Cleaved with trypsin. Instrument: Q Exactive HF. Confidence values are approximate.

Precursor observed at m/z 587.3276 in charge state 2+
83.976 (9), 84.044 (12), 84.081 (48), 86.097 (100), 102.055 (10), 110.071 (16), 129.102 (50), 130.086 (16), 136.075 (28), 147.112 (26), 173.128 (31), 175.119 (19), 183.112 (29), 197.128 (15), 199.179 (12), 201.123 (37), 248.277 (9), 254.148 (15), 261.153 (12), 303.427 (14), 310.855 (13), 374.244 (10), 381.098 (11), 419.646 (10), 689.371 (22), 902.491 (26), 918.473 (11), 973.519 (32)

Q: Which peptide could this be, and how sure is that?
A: VTAGGVSDILNK
ID confidence: high

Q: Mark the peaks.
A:
* 84.081 = immonium K-NH3
* 86.097 = immonium L/I
* 129.102 = y1-H2O
* 130.086 = y1-NH3
* 147.112 = y1
* 173.128 = a2
* 183.112 = b2-H2O
* 201.123 = b2
* 254.148 = b3-H2O
* 261.153 = y2
* 374.244 = y3
* 689.371 = y6
* 902.491 = y9
* 973.519 = y10

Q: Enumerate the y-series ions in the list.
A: y1, y2, y3, y6, y9 and y10.